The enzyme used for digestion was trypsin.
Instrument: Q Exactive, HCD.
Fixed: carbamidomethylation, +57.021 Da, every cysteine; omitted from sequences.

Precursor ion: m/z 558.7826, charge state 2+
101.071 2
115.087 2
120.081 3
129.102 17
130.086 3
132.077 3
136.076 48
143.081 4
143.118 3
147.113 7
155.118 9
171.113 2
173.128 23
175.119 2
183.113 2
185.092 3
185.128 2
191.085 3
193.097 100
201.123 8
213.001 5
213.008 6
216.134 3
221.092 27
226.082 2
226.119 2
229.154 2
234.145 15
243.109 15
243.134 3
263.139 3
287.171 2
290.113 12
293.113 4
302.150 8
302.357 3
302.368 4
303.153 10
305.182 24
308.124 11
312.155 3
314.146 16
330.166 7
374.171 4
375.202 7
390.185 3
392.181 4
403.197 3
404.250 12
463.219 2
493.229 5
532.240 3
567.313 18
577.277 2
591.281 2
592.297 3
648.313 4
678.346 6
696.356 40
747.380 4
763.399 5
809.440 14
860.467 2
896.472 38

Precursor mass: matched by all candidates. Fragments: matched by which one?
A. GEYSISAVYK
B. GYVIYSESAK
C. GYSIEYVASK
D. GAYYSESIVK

C = GYSIEYVASK.

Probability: 99%
What each peak is: 129.102 -> y1-H2O, 130.086 -> y1-NH3, 136.076 -> imm Y, 143.118 -> internal VA-CO, 147.113 -> y1, 171.113 -> internal VA, 173.128 -> internal SI-CO, 183.113 -> internal SI-H2O, 193.097 -> a2, 201.123 -> internal SI, 216.134 -> y2-H2O, 221.092 -> b2, 234.145 -> y2, 243.134 -> internal IE, 263.139 -> internal YV, 287.171 -> y3-H2O, 290.113 -> b3-H2O, 293.113 -> internal EY, 305.182 -> y3, 308.124 -> b3, 312.155 -> internal SIE-H2O, 330.166 -> internal SIE, 374.171 -> internal EYV-H2O, 392.181 -> internal EYV, 403.197 -> b4-H2O, 404.250 -> y4, 463.219 -> internal EYVA, 493.229 -> internal YSIE, 532.240 -> b5-H2O, 567.313 -> y5, 678.346 -> y6-H2O, 696.356 -> y6, 809.440 -> y7, 896.472 -> y8